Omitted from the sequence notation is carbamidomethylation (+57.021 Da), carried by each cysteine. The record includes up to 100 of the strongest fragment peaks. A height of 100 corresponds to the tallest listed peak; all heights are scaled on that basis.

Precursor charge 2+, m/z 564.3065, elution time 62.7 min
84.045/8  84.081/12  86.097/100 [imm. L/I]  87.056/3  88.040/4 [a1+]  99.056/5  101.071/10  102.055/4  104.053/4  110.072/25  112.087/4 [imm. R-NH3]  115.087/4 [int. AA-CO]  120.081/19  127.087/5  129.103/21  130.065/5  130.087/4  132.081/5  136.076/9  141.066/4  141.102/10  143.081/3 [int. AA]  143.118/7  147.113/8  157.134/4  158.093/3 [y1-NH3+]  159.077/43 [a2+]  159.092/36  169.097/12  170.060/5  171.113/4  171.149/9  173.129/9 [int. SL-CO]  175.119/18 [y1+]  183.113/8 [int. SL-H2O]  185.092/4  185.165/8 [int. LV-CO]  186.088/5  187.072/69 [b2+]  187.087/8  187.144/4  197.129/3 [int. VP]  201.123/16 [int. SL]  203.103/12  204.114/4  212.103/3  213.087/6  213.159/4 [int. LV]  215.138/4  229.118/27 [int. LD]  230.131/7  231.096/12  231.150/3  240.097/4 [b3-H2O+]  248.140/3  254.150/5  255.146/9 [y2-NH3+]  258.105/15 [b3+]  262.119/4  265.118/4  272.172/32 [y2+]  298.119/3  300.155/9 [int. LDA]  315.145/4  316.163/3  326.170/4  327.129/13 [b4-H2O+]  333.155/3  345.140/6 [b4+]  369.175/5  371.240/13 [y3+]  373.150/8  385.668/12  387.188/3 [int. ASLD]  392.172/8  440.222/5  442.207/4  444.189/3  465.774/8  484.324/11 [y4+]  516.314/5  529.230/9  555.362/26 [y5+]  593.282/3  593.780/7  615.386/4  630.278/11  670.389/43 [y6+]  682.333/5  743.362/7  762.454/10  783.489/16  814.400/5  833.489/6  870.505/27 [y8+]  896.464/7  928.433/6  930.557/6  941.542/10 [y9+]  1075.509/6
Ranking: {"DAASLDALVPR": "99%"}
PTMs: none; Elemental formula: C48H82N14O17; Precursor mass error: +0.2 ppm; Explained intensity: 52%; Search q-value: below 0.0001; Residues whose order the peaks leave open: D1-A2
Likely also present: VVPAFVGQALK (2+, m/z 564.84): y1+ 147.113, y5+ 516.314, y6+ 615.386, y7+ 762.454, y8+ 833.489

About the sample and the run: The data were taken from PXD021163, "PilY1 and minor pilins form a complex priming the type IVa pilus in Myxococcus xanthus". Sample: Myxococcus xanthus DK 1622. Cleavage enzyme: trypsin. Instrument | Q Exactive.